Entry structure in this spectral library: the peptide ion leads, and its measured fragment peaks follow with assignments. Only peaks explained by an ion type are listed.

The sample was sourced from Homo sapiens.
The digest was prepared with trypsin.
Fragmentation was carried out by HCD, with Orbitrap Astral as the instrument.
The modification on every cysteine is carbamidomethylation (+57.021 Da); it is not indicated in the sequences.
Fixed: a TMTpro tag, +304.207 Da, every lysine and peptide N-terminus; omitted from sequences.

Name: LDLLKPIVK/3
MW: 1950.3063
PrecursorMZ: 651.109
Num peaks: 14
305.214 28 whole tag
418.297 22 b1
451.323 44 y1
533.325 69 b2
550.392 17 y2
596.399 64 b5^2
596.915 14 y5^2
646.410 33 b3
701.465 47 b7^2
709.997 10 y7^2
750.997 15 b8^2
759.492 26 b4
760.525 100 y4
1191.796 16 b5
Match confidence: near certain

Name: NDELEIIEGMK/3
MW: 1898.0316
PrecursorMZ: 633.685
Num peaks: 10
305.214 22 whole tag
419.255 10 b1
451.318 65 y1
639.381 16 y3
663.327 26 b3
750.413 13 y4-H2O
768.422 12 y4
776.412 30 b4
905.454 100 b5
1018.541 35 b6
Match confidence: near certain